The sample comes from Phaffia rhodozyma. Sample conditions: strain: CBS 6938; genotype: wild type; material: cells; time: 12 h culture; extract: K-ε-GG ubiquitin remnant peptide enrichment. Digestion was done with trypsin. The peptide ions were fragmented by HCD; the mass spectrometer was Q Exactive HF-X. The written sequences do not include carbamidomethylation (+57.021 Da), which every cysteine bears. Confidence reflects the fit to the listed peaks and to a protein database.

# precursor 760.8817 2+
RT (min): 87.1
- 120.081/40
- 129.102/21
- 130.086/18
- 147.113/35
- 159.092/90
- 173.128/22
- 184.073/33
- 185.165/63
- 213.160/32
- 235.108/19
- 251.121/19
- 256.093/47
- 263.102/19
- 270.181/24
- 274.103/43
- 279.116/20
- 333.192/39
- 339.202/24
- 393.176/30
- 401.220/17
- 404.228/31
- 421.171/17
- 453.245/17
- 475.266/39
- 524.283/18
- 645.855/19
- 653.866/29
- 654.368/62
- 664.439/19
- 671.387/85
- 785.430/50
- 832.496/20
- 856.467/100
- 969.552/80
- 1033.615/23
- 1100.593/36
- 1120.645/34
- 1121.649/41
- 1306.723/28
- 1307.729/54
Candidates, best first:
#1 GTDFMLANPVAAWK: 0.99
Chemical formula: C70H105N17O19S; Calculated mass: 1519.7493 Da; Precursor mass error: -0.3 ppm; Share of listed intensity explained: 62%; Protein: 4-amino-5-hydroxymethyl-2-methylpyrimidine phosphate synthase (A0A0F7SME3); Taxon: Phaffia rhodozyma; Precursor neutral mass: 1519.749 Da
Assignments:
m/z 120.081: immonium F
m/z 129.102: y1-H2O
m/z 130.086: y1-NH3
m/z 147.113: y1
m/z 159.092: immonium W
m/z 235.108: int(DF-CO)
m/z 251.121: int(FM-CO)
m/z 256.093: b3-H2O
m/z 263.102: int(DF)
m/z 274.103: b3
m/z 279.116: int(FM)
m/z 333.192: y2
m/z 339.202: int(PVAA)
m/z 393.176: a4
m/z 404.228: y3
m/z 421.171: b4
m/z 475.266: y4
m/z 671.387: y6
m/z 785.430: y7
m/z 856.467: y8
m/z 969.552: y9
m/z 1100.593: y10